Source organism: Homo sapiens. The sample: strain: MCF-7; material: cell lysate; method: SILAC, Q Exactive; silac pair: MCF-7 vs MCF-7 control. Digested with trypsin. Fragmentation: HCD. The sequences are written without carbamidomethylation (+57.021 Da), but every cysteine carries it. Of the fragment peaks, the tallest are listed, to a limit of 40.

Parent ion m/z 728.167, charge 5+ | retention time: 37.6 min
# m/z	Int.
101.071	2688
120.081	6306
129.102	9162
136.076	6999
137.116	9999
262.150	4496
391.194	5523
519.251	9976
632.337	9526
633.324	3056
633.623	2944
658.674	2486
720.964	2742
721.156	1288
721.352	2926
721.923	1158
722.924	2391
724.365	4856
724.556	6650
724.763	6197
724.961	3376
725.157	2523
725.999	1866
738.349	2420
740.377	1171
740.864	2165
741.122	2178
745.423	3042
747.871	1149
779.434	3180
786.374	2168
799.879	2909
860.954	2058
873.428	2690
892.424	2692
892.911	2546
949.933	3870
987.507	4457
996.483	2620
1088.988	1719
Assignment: QQEEKIEKMRAEDGENYDIKKQAEILQESR via the M+1 peak
Est. probability: 0.80
Next best: nothing close
Fragment matches: a1 = 101.07, Y immonium = 136.08, y2 = 262.15, y3 = 391.19, y4 = 519.25, y5 = 632.34, y12 2+ = 721.92, p-H2O 5+ = 724.37, p-NH3 5+ = 724.56, p-NH3 5+ isotope = 724.76, p-NH3 5+ 2nd isotope = 724.96, p-NH3 5+ 3rd isotope = 725.16, y6 = 745.42, y13 2+ = 779.43, b13-NH3 2+ = 799.88, y14 2+ = 860.95, b15-H2O 2+ = 892.42, b15-NH3 2+ = 892.91, b16-NH3 2+ = 949.93, b18-NH3 2+ = 1088.99